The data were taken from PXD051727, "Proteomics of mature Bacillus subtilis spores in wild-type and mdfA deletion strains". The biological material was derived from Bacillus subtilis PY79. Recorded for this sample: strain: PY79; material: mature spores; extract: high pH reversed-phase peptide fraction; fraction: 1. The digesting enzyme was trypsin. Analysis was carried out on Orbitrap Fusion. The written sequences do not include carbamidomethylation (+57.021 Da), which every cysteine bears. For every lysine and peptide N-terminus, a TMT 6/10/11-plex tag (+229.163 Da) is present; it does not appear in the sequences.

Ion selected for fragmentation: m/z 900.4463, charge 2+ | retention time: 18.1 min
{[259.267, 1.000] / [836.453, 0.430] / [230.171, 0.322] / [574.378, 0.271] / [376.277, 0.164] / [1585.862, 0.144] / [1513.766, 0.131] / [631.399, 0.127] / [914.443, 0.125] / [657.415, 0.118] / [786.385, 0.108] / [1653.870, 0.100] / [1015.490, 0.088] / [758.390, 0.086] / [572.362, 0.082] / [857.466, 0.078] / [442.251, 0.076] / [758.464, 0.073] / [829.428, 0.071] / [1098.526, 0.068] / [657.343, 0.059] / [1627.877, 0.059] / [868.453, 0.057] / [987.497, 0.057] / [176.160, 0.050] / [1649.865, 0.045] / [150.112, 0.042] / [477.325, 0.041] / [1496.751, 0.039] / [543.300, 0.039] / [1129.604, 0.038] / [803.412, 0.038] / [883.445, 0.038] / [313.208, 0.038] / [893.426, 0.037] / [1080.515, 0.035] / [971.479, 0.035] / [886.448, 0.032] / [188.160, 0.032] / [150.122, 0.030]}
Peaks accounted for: 376.277 y1+ | 477.325 y2+ | 574.378 y3+ | 657.415 y4-CH4SO+ | 758.464 y5-CH4SO+ | 1129.604 y8-CH4SO+ | 442.251 b2-CH4SO+ | 543.300 b3-CH4SO+ | 657.343 b4-CH4SO+ | 786.385 b5-CH4SO+ | 914.443 b6-CH4SO+ | 1015.490 b7-CH4SO+ | 868.453 prec-CH4SO++ | 230.171 tag ion
Top candidate: M(ox)ETNEQTM(ox)PTK, 90%
Modifications: oxidation on M1 and oxidation on M8; Molecular formula: C68[13C]8H128N16[15N]2O27S2; Share of listed intensity explained: 35%; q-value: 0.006; Taxon: Bacillus subtilis; Precursor neutral mass: 1798.878 Da; Order not shown by the fragments: M1-M8